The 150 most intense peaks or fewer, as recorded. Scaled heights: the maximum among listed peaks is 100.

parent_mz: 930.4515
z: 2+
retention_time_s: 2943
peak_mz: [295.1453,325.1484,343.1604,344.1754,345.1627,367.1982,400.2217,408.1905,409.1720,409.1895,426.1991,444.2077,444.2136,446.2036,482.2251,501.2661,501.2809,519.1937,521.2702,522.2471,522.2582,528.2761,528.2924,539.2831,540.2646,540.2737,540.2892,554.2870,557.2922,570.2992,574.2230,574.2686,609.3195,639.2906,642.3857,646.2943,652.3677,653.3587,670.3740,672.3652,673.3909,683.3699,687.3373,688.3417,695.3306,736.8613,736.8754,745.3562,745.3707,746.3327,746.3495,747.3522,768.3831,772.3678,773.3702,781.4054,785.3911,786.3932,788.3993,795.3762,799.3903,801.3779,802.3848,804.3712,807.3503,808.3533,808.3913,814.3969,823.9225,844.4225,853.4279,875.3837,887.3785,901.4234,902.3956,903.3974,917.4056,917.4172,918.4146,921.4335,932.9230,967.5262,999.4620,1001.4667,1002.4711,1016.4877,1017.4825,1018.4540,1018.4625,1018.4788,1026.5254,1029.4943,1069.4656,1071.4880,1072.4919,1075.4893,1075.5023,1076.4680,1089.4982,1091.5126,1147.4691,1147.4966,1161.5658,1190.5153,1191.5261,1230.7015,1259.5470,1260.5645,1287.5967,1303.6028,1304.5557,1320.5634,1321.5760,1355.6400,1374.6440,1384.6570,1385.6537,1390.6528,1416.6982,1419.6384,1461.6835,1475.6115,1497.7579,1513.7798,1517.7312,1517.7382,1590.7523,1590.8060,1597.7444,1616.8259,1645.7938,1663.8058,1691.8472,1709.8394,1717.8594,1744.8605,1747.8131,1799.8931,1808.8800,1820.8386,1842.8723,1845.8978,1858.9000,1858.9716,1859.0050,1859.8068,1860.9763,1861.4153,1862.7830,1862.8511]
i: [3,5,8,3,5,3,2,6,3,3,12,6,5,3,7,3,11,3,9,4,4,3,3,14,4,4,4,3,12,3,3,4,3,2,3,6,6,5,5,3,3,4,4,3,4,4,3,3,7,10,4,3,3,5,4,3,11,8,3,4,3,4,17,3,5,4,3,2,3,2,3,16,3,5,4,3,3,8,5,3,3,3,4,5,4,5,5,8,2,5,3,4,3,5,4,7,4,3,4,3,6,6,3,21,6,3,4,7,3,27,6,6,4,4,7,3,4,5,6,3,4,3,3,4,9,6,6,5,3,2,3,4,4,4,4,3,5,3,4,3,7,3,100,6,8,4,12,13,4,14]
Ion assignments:
367.20,y3 +YGK
482.23,y4 +D
746.33,y6 +TY
875.38,y7 +E
1075.49,y9 +SI
1190.52,y10 +D
1303.60,y11 +L
1416.70,y12 +I
1517.74,y13 +T
343.16,b3 +ENV
444.21,b4 +T
557.29,b5 +I
670.37,b6 +L
785.39,b7 +D
325.15,b3-H2O
426.20,b4-H2O
539.28,b5-H2O
540.26,b5-NH3
652.37,b6-H2O
653.36,b6-NH3
768.38,b7-NH3
921.43,precursor-H2O++
540.29,b5-H2O M+1
786.39,b7 M+1
1191.53,y10 M+1
Candidate: ENVTILDSIETYDYGK
ID confidence: 0.99
Modifications: none
Molecular formula: C82H126N18O31
Mass error: +2.6 ppm
Share of listed intensity explained: 25%
Bonds covered: 9 of 15
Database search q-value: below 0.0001
Stretches of unproven order: E1-V3, S8-I9, T11-Y12, Y14-K16
Likely co-fragmented peptide: NMVTGAAQMDGAILVC[Carbamidomethyl]AATDGPM[Oxidation]PQTR (3+), giving b4 446.20, y7 802.38, y8 917.42, y9 1018.46, y10 1089.50, b13 1260.56, y12 1320.56, y13 1419.64, y15 1645.79

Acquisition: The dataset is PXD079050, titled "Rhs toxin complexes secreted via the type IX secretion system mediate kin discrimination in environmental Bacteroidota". Taxon: Chryseobacterium nematophagum. Conditions of this sample: material: culture supernatant (secreted proteins); time: overnight culture; extract: TCA precipitation. Digestion enzyme: trypsin. The measurements were made on timsTOF HT.